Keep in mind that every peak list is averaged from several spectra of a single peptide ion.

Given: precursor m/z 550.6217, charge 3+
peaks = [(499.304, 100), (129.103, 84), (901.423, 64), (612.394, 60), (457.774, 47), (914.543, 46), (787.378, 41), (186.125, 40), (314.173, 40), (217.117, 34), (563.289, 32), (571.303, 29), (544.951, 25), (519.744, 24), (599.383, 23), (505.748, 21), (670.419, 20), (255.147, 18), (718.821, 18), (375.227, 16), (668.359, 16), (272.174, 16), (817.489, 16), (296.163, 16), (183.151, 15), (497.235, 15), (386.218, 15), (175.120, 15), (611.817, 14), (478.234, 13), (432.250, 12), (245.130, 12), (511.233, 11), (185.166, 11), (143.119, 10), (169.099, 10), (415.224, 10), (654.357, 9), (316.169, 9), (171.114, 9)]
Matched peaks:
175.120 → y1
272.174 → y2
386.218 → y3
499.304 → y4
612.394 → y5
375.227 → y6²⁺
432.250 → y7²⁺
571.303 → b4
787.378 → b6
901.423 → b7
519.744 → b8²⁺
255.147 → y2-NH3
511.233 → b8-NH3²⁺
544.951 → parent-NH3³⁺
Proposed sequence: RIWDTDNHILNPR (99%)
Modifications: none
Formula: C72H112N24O21
Theoretical neutral mass: 1648.8434 Da
Intensity explained: 43%
Cleavages seen: 8 of 12

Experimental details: The sample was taken from Escherichia coli. Acquired with HCD fragmentation.